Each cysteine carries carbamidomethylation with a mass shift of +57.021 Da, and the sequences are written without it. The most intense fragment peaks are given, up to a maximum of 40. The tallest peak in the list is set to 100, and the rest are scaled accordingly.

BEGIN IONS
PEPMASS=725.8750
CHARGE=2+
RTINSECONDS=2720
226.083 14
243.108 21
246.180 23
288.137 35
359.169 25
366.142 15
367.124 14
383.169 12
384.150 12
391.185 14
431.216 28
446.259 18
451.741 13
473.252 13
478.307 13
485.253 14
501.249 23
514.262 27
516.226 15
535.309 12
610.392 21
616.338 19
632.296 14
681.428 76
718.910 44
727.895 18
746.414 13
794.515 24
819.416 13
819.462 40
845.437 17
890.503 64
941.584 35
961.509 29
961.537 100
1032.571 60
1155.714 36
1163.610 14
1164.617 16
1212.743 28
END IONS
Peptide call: MGVMAAAPYLLEGK 90%
PTMs: none; Monoisotopic mass: 1449.7360 Da; Share of listed intensity explained: 36%; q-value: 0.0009; Protein match: Multifunctional fatty acid oxidation complex subunit alpha FadJ (CCNA_00074, A0A0H3C4F3); Organism: Caulobacter vibrioides; Neutral mass: 1449.735 Da; Peptide ends: one end was not made by the enzyme; Residues the ladder does not order: M1-V3, P8-L10, L11-K14
Assigned peaks: 961.537 (y9), 890.503 (y8), 1032.571 (y10), 819.462 (y7), 288.137 (b3), 616.338 (int PYLLE), 446.259 (y4), 1164.617 (y11 13C), 632.296 (b7), 1163.610 (y11)

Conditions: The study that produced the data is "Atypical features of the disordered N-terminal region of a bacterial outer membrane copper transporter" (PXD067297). The biological material was derived from Caulobacter vibrioides NA1000. Conditions of this sample: strain: NA1000; medium: PYE. Peptides were generated by digestion with trypsin. The peptides were measured on timsTOF Pro.